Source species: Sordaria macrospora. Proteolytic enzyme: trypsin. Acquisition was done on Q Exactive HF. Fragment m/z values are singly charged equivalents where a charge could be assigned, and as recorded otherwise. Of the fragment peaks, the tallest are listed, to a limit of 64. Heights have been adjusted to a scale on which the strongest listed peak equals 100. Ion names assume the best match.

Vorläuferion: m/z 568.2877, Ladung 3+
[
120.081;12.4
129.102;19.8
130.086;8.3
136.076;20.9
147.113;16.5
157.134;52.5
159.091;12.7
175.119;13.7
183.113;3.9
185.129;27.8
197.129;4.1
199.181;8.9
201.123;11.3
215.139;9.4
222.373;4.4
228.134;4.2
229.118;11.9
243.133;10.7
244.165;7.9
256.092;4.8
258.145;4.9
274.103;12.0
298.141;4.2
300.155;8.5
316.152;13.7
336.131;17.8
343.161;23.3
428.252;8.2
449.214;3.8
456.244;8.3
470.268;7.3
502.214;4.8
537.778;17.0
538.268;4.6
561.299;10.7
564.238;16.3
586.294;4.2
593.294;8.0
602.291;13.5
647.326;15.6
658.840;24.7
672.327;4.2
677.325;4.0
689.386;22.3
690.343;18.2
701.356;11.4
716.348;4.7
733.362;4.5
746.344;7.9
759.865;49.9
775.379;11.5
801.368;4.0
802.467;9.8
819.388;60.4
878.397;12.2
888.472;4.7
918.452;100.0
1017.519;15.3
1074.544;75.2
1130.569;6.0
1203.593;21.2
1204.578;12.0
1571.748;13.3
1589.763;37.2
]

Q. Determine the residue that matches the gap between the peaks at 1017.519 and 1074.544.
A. Gap 57.025: glycine (G), residue mass 57.021.

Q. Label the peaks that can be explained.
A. y1 at 147.113 | y4 at 561.299 | y5 at 690.343 | y6 at 819.388 | y7 at 918.452 | y8 at 1017.519 | y9 at 1074.544 | y9²⁺ at 537.778 | y10 at 1203.593 | y10²⁺ at 602.291 | y11²⁺ at 658.840 | y12²⁺ at 716.348 | y13²⁺ at 759.865 | y14 at 1589.763 | b2 at 185.129 | y1-H2O at 129.102 | y1-NH3 at 130.086 | y2-H2O at 258.145 | y5-H2O at 672.327 | y6-H2O at 801.368 | y10-H2O²⁺ at 593.294 | y14-H2O at 1571.748 | a2 at 157.134 | a3 at 244.165 | int(DL-CO) at 201.123 | int(LE-CO) at 215.139 | int(DL) at 229.118 | int(LE) at 243.133 | int(ASD-H2O) at 256.092 | int(ASD) at 274.103 | int(SDL-H2O) at 298.141 | int(LEG) at 300.155 | int(SDL) at 316.152

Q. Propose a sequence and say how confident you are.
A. LASDLEGVVEEEREK [99%]

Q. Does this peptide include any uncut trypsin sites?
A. 1, namely after R13.

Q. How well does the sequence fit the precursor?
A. Compared with the calculated m/z (568.2880), the error amounts to -0.5 ppm.